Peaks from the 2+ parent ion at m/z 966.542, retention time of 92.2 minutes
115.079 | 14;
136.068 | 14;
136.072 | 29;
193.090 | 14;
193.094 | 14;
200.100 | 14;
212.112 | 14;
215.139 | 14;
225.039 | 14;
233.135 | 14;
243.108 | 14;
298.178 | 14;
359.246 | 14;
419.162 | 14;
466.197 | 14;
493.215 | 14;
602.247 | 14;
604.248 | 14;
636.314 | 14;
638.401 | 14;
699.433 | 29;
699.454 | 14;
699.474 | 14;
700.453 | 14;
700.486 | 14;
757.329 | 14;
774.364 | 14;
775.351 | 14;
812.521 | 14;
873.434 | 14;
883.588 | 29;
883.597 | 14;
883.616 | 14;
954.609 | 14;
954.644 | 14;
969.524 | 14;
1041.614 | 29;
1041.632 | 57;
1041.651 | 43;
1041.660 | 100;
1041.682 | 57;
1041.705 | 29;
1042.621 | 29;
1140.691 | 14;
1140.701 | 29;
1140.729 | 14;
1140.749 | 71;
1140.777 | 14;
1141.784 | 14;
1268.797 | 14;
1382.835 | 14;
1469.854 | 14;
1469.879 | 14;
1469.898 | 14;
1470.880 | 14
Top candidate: EIGYSNGAVSAALGGLLLAR (0.90)
PTMs: none; Theoretical neutral mass: 1931.0476 Da; Matched intensity: 19%; Organism: Chlamydomonas reinhardtii; Precursor neutral mass: 1931.069 Da
What each peak is: y3 359.246, y7 699.454, y8 812.521, y9 883.588, y10 954.609, y11 1041.632, y12 1140.701, y15 1382.835, y16 1469.854, a2 215.139

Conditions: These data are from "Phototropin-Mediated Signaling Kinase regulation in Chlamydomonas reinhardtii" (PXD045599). Sample species: Chlamydomonas reinhardtii. Phosphoproteomics of Chlamydomonas reinhardtii wild type and phototropin mutant cells to find kinases in the phototropin signaling pathway. Cells were dark acclimated and then exposed to blue light. Digestion was done with trypsin. Data were collected on TripleTOF 5600.